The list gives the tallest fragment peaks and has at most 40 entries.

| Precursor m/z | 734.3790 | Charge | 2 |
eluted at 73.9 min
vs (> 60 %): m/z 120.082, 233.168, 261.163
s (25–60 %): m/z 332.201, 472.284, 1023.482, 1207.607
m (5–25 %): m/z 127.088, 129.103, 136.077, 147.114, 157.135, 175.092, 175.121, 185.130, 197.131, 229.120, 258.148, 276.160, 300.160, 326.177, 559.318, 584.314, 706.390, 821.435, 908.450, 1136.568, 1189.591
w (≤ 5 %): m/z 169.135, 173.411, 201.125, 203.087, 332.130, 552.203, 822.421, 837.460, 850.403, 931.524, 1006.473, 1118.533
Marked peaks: 120.08 imm(F), 129.10 y1-H2O, 147.11 y1, 157.14 internal LA-CO, 169.14 internal PV-CO, 185.13 internal LA, 197.13 internal PV, 201.13 internal ID-CO, 229.12 internal ID, 233.17 a2, 258.15 y2-H2O, 261.16 b2, 276.16 y2, 300.16 internal AID, 326.18 internal PVE, 332.20 b3, 472.28 y4, 559.32 y5, 706.39 y6, 908.45 y8, 1023.48 y9, 1136.57 y10, 1189.59 y11-H2O, 1207.61 y11
Proposed peptides:
#1 FLAIDSDFSPVEK (99%)
Modifications: none
Formula: C68H102N14O22
Calculated mass: 1466.7293 Da
Error: +9.6 ppm
Precursor neutral mass: 1466.743 Da

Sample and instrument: The protein sample was treated with trypsin for digestion. Fragmentation by HCD; spectra measured on Orbitrap Fusion.